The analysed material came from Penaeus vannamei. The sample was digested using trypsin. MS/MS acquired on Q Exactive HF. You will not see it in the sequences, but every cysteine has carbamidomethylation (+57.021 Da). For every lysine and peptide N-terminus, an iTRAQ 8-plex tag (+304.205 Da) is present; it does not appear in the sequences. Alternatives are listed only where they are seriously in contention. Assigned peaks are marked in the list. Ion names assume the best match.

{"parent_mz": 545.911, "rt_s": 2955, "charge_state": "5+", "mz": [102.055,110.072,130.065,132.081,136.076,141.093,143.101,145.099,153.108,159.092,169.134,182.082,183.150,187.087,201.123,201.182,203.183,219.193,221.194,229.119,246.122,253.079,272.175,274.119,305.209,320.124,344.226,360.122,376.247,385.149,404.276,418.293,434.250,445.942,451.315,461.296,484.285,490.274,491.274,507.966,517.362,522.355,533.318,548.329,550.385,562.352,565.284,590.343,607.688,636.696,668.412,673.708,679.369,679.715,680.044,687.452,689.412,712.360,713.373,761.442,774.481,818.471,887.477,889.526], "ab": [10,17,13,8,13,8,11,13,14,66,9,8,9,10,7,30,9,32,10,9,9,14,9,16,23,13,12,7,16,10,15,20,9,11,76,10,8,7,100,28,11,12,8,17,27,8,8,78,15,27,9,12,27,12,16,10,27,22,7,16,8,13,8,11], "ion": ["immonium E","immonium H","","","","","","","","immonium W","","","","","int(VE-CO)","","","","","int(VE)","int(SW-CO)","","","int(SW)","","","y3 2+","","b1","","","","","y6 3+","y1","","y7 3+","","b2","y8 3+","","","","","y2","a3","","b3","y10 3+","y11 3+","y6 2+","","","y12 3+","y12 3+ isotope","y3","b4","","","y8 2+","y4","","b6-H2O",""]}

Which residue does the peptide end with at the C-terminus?
Lysine, i.e. K.

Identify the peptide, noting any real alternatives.
1. ADVVESWIADKESHVK	99%

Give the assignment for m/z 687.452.
The m/z 687.452 peak is y3, meaning the last 3 residues (HVK), charge 1+.

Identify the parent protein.
Spectrin alpha chain (C7M84_018870, A0A3R7LUE4), residues 1933 to 1948.

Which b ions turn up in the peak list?
b1, b2, b3 and b4.

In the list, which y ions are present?
y1, y2, y3, y4, y6, y7, y8, y10, y11 and y12.